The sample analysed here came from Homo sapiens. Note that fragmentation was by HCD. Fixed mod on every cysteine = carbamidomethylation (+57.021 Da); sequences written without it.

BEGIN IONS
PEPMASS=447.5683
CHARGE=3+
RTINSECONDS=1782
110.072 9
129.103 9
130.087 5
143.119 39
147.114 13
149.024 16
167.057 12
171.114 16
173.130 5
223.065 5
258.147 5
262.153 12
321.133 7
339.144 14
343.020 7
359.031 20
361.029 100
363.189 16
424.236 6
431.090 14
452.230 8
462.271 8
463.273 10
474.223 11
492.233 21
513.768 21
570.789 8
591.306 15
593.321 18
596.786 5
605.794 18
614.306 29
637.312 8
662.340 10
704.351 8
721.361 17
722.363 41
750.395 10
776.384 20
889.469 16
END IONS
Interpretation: LSNHLNAVESEK
Est. probability: 99%
Explained intensity: 44%
Protein: Kinesin light chain 1 (KLC1, Q07866)
Protein positions: 92-103
Neutral mass: 1339.683 Da
Order not fixed by the main ion series: S10-E11
Labelled peaks:
  110.072 imm(H)
  129.103 y1-H2O
  130.087 y1-NH3
  147.114 y1
  173.130 a2
  258.147 y2-H2O
  321.133 SNH-H2O internal
  339.144 SNH internal
  363.189 y3
  424.236 a4
  452.230 b4
  474.223 y4-H2O
  492.233 y4
  513.768 y9^2
  570.789 y10^2
  591.306 y5
  605.794 y11-NH3^2
  614.306 y11^2
  662.340 y6
  750.395 b7
  776.384 y7
  889.469 y8